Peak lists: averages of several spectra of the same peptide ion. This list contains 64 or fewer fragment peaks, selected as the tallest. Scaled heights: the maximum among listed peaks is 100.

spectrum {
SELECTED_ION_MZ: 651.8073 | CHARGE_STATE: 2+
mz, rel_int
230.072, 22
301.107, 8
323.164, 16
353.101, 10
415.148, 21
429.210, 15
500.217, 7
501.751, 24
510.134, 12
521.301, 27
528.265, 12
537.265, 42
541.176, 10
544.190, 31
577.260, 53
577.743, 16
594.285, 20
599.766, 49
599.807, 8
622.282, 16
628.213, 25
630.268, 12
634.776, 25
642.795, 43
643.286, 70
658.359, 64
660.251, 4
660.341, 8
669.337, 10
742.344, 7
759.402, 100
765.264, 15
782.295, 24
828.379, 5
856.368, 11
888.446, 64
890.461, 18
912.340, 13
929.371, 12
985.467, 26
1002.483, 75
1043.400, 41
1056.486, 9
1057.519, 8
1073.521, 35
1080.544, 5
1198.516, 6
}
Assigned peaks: y(4) at 521.301, y(5) +H at 658.359, y(6) +T at 759.402, y(7) +E at 888.446, y(8) +N at 1002.483, y(8)++ at 501.751, y(9) +A at 1073.521, y(9)++ at 537.265, y(10)++ +N at 594.285, b(2) +DN at 230.072, b(3) +A at 301.107, b(4) +N at 415.148, b(5) +E at 544.190, b(7) +TH at 782.295, b(8) +F at 929.371, b(9) +N at 1043.400, y(8)-NH3 at 985.467, y(9)-NH3 at 1056.486, y(9)-H2O++ at 528.265, b(6)-NH3 at 628.213, b(7)-NH3 at 765.264, b(8)-NH3 at 912.340, precursor-H2O++ at 642.795, precursor-NH3++ at 643.286, internal-THFN at 500.217
Sequence: DNANETHFNIK
ID confidence: high, 99%
Modified residues: none | Bond coverage: 9 of 10 | Order not fixed by the main ion series: I10-K11

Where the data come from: Sample species: Zea mays. Fragmented using CID.